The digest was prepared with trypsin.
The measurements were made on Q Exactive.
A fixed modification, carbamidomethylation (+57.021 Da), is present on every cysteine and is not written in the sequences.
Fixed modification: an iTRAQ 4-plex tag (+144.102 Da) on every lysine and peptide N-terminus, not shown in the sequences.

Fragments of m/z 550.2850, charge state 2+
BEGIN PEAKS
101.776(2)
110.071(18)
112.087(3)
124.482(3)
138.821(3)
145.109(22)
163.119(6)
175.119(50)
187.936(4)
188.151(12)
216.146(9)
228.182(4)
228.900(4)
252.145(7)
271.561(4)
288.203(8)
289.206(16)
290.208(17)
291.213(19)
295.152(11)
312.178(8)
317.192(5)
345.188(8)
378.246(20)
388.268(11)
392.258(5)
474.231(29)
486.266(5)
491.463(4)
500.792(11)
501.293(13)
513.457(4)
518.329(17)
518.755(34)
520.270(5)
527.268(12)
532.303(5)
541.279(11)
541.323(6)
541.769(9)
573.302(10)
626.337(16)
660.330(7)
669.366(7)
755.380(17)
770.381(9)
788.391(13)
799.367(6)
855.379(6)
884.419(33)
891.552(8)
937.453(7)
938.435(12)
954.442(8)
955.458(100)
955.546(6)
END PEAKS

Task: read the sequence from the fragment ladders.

Precursor at m/z 550.2850 and 2+, hence neutral mass 1098.555 Da.

Reading from the C-terminal end, the y series starts at water plus a proton (19.018):
y1 175.119: +156.101 = R
y2 312.178: +137.059 = H
y4 527.268: +215.090 = possibly N + T, or Q + S
y5 626.337: +99.069 = V
y6 755.380: +129.043 = E
y7 884.419: +129.039 = E
Step from the last y ion to MH+: 215.14 = A with the terminal +144.10

We read the b series from the N-terminus, starting from a proton (1.007):
b1 216.146: +215.139 = A with the terminal +144.10
b2 345.188: +129.042 = E
b3 474.231: +129.043 = E
b4 573.302: +99.071 = V
b5 660.330: +87.028 = S
b6 788.391: +128.061 = Q
Gap between the last b ion and the whole peptide (MH+, less water): 293.16 = possibly H + R

Spectrum assigned to AEEVSQHR (calc. 1098.554 Da).

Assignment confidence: confident
Peak annotations: 110.07 = imm. H, 112.09 = imm. R-NH3, 145.11 = whole tag, 175.12 = y1, 188.15 = a1, 216.15 = b1, 295.15 = y2-NH3, 312.18 = y2, 317.19 = a2, 345.19 = b2, 474.23 = b3, 527.27 = y4, 541.28 = precursor-H2O^2+, 541.77 = precursor-NH3^2+, 573.30 = b4, 626.34 = y5, 660.33 = b5, 755.38 = y6, 770.38 = b6-H2O, 788.39 = b6, 884.42 = y7